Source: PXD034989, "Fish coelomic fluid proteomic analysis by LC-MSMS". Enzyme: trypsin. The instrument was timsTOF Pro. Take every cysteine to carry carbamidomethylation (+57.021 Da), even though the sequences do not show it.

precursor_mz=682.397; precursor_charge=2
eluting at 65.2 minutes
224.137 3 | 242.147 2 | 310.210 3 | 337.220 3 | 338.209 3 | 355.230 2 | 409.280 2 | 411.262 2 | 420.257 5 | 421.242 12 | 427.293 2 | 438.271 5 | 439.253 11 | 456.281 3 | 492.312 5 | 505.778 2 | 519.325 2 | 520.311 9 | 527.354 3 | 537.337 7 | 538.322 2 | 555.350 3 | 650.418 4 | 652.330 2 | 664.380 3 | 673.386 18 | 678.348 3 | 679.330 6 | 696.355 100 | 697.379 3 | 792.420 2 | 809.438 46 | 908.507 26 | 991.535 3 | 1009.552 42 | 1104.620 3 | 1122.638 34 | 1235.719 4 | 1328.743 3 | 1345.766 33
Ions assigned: [(696.355, "y5"), (809.438, "y6"), (908.507, "y7"), (1009.552, "y8"), (1122.638, "y9"), (1235.719, "y10"), (242.147, "b2"), (355.230, "b3"), (456.281, "b4"), (555.350, "b5"), (678.348, "y5-H2O"), (679.330, "y5-NH3"), (991.535, "y8-H2O"), (1104.620, "y9-H2O"), (224.137, "b2-H2O"), (337.220, "b3-H2O"), (338.209, "b3-NH3"), (438.271, "b4-H2O"), (439.253, "b4-NH3"), (537.337, "b5-H2O"), (538.322, "b5-NH3"), (650.418, "b6-H2O"), (527.354, "a5"), (673.386, "precursor-H2O(2+)"), (310.210, "int. VIP"), (411.262, "int. TVIP"), (427.293, "int. LLTV")]
Match: QLLTVIPTWHR (confidence 99%)
Chemical formula: C64H102N18O15; Intensity explained: 80%; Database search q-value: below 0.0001; Measured neutral mass: 1362.779 Da; Order taken from the database: P7-R11